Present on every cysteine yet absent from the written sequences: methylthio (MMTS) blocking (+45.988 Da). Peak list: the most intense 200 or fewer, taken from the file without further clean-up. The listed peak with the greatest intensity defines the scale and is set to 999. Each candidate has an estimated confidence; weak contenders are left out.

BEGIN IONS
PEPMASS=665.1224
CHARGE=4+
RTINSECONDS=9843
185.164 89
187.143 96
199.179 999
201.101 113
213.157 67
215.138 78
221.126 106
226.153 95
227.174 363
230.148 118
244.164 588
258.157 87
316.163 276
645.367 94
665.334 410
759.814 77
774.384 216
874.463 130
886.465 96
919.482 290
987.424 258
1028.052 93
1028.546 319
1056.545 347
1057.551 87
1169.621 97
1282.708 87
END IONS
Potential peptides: {"LLFTKPNADVYLLIHNLAETFPK": "probable, 90%"}
PTMs: none
Molecular formula: C127H197N29O33
Calculated monoisotopic mass: 2656.4629 Da
Precursor error: -0.9 ppm
Bonds covered: 7 of 22
From protein: E3 ubiquitin-protein ligase HEL2 (HEL2, Q05580)
Position in protein: 412-434
Taxon: Saccharomyces cerevisiae
Measured neutral mass: 2656.460 Da
Fragment assignments: 199.179 = a2; 226.153 = y2-H2O; 227.174 = b2; 230.148 = internal-TK; 244.164 = y2; 919.482 = y8; 1028.052 = y18^2; 1056.545 = y9; 1057.551 = y9 M+1; 1169.621 = y10; 1282.708 = y11

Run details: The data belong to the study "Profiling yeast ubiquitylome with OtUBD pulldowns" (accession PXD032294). The analysed material came from Saccharomyces cerevisiae. Sample details: material: whole cell lysate, affinity pulldown eluate; medium: YPD; time: mid-exponential phase. Digestion was done with trypsin. MS used: Q Exactive.